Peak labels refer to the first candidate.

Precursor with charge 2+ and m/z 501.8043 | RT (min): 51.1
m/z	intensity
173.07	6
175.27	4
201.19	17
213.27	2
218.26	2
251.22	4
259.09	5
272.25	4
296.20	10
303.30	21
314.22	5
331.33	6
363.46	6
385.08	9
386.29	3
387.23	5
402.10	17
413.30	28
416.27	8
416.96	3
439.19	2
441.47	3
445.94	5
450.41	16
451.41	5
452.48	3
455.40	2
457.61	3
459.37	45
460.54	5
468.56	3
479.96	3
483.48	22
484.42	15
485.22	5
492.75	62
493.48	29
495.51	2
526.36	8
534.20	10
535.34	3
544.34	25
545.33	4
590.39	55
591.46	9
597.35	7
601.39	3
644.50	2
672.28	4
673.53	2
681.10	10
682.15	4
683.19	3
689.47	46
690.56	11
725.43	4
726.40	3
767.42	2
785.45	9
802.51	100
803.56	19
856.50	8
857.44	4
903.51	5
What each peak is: [(802.51, "y_8"), (492.75, "prec-H2O++"), (590.39, "y_6"), (689.47, "y_7"), (459.37, "y_5"), (413.30, "b_4"), (544.34, "b_5"), (803.56, "y_8 iso1"), (201.19, "b_2"), (690.56, "y_7 iso1"), (296.20, "b_3-H2O"), (591.46, "y_6 iso1"), (785.45, "b_8"), (526.36, "b_5-H2O"), (856.50, "b_9"), (173.07, "a_2"), (331.33, "y_3"), (903.51, "y_9"), (460.54, "y_5 iso1"), (857.44, "b_9 iso1"), (545.33, "b_5 iso1"), (601.39, "b_6"), (218.26, "y_2"), (767.42, "b_8-H2O")]
Ranked matches:
* VTLVMGALAK | 0.99
Modified residues: none; Chemical formula: C45H83N11O12S; Precursor mass error: -0.3 ppm; Matched intensity: 65%; Backbone bonds with an ion: 9 of 9; From protein: Pyruvate:ferredoxin oxidoreductase (SAMN02745229_01393, A0A1M5XY24); Species: Butyrivibrio fibrisolvens

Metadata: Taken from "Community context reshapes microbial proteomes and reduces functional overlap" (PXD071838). The protein sample was treated with trypsin for digestion. MS2 fragmentation method: CID. Fragment masses are of low resolution, good to about 0.5 m/z.